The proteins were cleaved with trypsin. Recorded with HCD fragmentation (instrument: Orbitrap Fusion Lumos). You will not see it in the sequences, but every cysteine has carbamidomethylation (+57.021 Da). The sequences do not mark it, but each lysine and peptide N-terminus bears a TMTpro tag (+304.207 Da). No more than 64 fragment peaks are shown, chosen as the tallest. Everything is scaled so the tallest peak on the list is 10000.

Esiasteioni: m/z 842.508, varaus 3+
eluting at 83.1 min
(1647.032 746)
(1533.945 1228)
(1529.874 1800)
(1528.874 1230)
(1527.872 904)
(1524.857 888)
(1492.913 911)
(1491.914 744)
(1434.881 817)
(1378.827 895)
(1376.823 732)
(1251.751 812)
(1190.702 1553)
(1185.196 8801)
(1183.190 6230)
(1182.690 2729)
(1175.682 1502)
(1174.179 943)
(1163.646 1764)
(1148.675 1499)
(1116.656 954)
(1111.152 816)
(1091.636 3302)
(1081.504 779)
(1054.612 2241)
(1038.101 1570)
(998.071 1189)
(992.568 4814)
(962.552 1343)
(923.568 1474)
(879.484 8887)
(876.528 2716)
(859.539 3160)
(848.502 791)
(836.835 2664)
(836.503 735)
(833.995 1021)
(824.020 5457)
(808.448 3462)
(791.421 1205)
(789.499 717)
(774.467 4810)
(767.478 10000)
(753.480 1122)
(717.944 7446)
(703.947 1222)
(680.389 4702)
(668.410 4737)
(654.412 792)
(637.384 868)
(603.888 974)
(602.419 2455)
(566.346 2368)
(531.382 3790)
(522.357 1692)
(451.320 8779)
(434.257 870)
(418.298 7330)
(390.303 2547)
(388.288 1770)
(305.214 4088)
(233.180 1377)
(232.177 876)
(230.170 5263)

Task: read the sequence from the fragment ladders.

Precursor m/z 842.508, charge 3+, neutral mass 2524.502 Da.

y ions: C-terminus first, starting mass water plus a proton (19.018):
y1 451.320: +432.302 = K(+304.21)
y2 566.346: +115.026 = D
y3 680.389: +114.043 = N
y4 808.448: +128.059 = Q
y5 879.484: +71.036 = A
y6 992.568: +113.084 = L/I
y7 1091.636: +99.068 = V
y8 1190.702: +99.066 = V
Delta (MH+ - last y): 1334.81 = a gap, left open

b fragments, read from the N-terminus, starting with one proton (1.007):
b1 418.298: +417.291 = L/I with the terminal +304.21
b2 531.382: +113.084 = L/I
b3 602.419: +71.037 = A
b5 774.467: +172.048 = perhaps D + G (order unknown)
b ion 1434.881: +660.414 = a gap, left open
b ion 1533.945: +99.064 = V
b ion 1647.032: +113.087 = L/I

From b 774.467, y 1190.702 and the neutral mass: 561.35 = perhaps E + K(+304.21) (order unknown)

Partial sequence: LLA{172.048}{561.35}VVLAQNDK. Leu and Ile weigh the same, so both are written L.

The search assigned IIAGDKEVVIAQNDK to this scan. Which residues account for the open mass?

The gap of 172.048 is GD, calculated 172.048.
The gap of 561.35 is K[TMTpro]E, calculated 561.345.
The whole peptide comes to 2524.505 Da, against 2524.502 measured.

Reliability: 0.99
Identified fragments: {"tag ion": 305.21, "a1": 390.30, "b1": 418.30, "y1": 451.32, "b2": 531.38, "y2": 566.35, "b3": 602.42, "b6^2+": 603.89, "b7^2+": 668.41, "y3": 680.39, "b8^2+": 717.94, "b9^2+": 767.48, "b5": 774.47, "y4-17": 791.42, "y4": 808.45, "b10^2+": 824.02, "prec-18^3+": 836.50, "prec-17^3+": 836.84, "b11^2+": 859.54, "y10^2+": 876.53, "y5": 879.48, "b12^2+": 923.57, "y12^2+": 962.55, "y6": 992.57, "y13^2+": 998.07, "b14^2+": 1038.10, "y14^2+": 1054.61, "y7": 1091.64, "y8": 1190.70, "b8": 1434.88, "b9": 1533.95, "b10": 1647.03}